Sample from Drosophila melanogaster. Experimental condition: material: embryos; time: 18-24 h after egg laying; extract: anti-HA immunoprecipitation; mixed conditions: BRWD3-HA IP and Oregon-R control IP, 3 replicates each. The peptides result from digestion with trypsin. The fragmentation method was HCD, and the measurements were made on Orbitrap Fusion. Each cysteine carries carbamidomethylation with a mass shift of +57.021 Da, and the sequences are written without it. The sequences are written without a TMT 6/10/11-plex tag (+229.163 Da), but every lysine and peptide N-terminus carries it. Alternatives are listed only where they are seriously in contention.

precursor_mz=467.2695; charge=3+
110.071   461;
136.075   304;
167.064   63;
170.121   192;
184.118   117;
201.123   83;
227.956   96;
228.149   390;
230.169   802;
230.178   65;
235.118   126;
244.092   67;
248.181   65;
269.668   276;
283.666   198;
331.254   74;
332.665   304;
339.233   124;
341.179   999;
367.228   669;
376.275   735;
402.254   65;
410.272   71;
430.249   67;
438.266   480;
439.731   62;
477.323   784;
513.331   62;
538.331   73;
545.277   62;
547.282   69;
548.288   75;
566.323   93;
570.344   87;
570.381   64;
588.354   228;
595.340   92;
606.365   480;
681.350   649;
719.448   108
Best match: HAQDLETK 0.99
Modified residues: only the fixed ones | Calculated mass: 1398.7873 Da | Share of listed intensity explained: 75% | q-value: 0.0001 | From protein: Protein lava lamp (lva, Q8MSS1) | Location: 1799-1806 | Precursor neutral mass: 1398.787 Da | Order not shown by the fragments: none
Peak labels: 110.071 is immonium H | 184.118 is b1++ | 230.169 is intact tag | 244.092 is internal-QD | 283.666 is b3++ | 332.665 is b4-NH3++ | 339.233 is a1 | 341.179 is b4++ | 367.228 is b1 | 376.275 is y1 | 410.272 is a2 | 438.266 is b2 | 477.323 is y2 | 538.331 is a3 | 566.323 is b3 | 588.354 is y3-H2O | 606.365 is y3 | 681.350 is b4 | 719.448 is y4